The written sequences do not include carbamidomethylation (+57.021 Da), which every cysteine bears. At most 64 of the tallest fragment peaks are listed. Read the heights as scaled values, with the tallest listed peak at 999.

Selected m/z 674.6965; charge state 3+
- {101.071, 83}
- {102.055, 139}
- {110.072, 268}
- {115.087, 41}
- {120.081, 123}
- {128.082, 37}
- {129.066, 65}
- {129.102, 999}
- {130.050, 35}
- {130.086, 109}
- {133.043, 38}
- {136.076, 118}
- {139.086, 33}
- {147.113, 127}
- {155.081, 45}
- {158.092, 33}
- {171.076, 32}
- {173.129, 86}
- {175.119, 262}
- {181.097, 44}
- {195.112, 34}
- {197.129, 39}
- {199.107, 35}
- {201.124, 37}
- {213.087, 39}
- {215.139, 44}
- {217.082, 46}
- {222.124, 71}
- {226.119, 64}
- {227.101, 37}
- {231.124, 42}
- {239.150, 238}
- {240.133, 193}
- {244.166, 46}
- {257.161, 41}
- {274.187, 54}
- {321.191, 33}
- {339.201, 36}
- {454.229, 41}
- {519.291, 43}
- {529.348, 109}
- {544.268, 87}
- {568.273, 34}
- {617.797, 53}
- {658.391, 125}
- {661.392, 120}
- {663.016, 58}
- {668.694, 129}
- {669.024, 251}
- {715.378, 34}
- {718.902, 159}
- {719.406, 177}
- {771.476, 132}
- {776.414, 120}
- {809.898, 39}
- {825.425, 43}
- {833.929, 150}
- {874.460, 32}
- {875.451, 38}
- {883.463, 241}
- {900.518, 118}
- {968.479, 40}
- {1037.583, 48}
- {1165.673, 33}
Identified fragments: {"y1 +R": 175.12, "y2 +V": 274.19, "y5 +AAI": 529.35, "y6 +E": 658.39, "y7 +I": 771.48, "y8 +E": 900.52, "y9 +H": 1037.58, "y9++": 519.29, "y10 +K": 1165.67, "y11++ +R": 661.39, "y12++ +D": 718.90, "y13++ +D": 776.41, "y14++ +D": 833.93, "y15++ +V": 883.46, "b2 +QK": 257.16, "y1-NH3": 158.09, "y14-NH3++": 825.43, "y15-H2O++": 874.46, "b2-H2O": 239.15, "b2-NH3": 240.13, "b2-H2O++": 120.08, "b3-NH3": 339.20, "b4-NH3": 454.23, "b5-H2O": 568.27, "b8-NH3": 968.48, "b10-NH3++": 617.80, "b14-NH3++": 809.90, "a1": 101.07, "prec-H2O+++": 668.69, "prec-NH3+++": 669.02, "Imm-E": 102.06, "Imm-H": 110.07, "y12++ iso1": 719.41}
Likeliest peptide: QKVDDDRKHEIEAAIVR (0.99)
Modifications: none
Precursor error: +1.1 ppm
Protein match: Cullin-3 (CUL3, Q13618)
Taxon: Homo sapiens
Neutral mass: 2021.068 Da
Stretches of unproven order: Q1-K2, A13-I15

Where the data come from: organism=Homo sapiens. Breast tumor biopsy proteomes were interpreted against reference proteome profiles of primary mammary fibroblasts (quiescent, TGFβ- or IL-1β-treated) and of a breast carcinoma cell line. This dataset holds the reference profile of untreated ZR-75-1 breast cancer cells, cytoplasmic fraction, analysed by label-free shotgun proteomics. Conditions of this sample: strain: ZR-75-1; material: cultured breast cancer cells; health: breast carcinoma cell line; method: label-free LC-MS/MS, Q Exactive. For digestion, trypsin was used. Fragmentation used: HCD.